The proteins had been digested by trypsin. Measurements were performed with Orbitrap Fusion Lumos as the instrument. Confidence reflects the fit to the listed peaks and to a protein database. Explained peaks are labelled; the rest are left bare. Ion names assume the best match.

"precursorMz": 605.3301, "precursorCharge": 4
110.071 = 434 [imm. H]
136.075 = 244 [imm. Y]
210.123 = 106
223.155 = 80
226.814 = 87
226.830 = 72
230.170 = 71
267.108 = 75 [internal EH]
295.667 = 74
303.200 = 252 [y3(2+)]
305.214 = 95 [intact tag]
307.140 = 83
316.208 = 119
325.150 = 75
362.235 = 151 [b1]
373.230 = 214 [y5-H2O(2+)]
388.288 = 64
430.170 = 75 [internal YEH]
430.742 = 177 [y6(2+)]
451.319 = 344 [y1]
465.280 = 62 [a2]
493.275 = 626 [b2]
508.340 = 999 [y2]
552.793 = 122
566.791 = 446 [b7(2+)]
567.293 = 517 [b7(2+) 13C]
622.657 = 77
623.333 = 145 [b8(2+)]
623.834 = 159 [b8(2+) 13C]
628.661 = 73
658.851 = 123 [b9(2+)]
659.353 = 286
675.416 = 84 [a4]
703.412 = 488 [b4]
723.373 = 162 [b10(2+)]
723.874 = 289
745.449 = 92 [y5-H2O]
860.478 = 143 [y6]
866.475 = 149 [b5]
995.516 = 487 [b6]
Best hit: [+304.2071]-GMPLYEHIAELN[-17.0265]GTPGK[+304.2071], 0.75
Neutral mass: 2417.291 Da